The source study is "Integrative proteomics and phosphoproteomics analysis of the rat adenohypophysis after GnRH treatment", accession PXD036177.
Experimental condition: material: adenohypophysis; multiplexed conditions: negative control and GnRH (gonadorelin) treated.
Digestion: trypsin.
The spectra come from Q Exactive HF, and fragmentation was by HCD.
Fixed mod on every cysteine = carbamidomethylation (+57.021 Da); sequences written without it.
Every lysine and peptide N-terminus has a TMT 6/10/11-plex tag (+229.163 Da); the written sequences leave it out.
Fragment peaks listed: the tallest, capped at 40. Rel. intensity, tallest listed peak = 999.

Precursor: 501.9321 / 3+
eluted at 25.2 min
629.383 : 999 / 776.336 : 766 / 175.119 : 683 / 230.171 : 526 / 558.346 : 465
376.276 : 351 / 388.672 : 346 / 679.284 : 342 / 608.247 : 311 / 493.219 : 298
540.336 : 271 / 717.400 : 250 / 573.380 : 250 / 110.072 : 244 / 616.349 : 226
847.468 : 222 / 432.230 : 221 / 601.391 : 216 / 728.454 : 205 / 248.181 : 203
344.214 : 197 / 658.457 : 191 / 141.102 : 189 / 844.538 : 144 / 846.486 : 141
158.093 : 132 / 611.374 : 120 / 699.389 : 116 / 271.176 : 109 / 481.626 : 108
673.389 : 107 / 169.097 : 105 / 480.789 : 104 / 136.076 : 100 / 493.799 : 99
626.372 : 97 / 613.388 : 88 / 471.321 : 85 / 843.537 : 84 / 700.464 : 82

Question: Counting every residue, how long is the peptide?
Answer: A total of 13 residues.

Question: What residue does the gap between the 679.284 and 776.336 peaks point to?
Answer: The step is 97.052; proline (P) has residue mass 97.053 and matches it.

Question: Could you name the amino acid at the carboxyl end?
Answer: Arginine, written R.

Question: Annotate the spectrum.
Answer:
y1	175.119
y4	493.219
y5	608.247
y6	679.284
y7	776.336
y7 2+	388.672
b4	558.346
b5	629.383
b6	728.454
y1-NH3	158.093
b4-H2O	540.336
b5-H2O	611.374
a5	601.391
int. PA-CO	141.102
int. PA	169.097
intact tag	230.171

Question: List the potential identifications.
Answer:
#1 AGLSAVPADACSR - 99%